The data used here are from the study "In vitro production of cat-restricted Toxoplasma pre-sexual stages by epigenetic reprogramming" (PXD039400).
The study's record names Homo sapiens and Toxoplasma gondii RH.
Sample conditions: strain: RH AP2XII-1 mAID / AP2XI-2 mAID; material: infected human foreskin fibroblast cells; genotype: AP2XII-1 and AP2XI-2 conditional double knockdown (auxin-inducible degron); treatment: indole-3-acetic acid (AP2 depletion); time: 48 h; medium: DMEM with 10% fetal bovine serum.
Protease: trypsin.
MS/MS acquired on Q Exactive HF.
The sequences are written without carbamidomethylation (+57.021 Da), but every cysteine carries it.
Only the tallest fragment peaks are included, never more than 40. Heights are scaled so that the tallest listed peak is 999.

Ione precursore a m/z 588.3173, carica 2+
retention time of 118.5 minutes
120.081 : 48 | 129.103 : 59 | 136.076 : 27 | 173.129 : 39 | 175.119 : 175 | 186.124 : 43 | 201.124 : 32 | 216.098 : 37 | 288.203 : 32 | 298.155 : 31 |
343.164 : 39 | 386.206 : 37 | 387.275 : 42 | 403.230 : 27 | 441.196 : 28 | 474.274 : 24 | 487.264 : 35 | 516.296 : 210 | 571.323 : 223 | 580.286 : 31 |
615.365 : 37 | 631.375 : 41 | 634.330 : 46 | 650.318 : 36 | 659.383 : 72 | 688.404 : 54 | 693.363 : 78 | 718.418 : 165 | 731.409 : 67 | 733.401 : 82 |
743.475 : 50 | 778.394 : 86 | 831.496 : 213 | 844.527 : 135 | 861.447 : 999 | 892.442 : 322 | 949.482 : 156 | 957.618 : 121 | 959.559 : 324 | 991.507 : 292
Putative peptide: KWPAIFEER (prob. 90%)
Molecular formula: C56H82N14O14 | Calculated mass: 1174.6135 Da | Precursor mass error: +5.6 ppm | Explained intensity: 29% | Cleavages seen: 3 of 8 | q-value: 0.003 | Protein match: PWI domain-containing protein (BN1205_095260, A0A125YVB5) | Taxon: Toxoplasma gondii | Observed mass: 1174.620 Da | Order not fixed by the main ion series: K1-W2, P3-A4, I5-E8
Fragment ions: 120.081 (F immonium) | 175.119 (y1) | 298.155 (b2-NH3) | 693.363 (y5) | 861.447 (y7)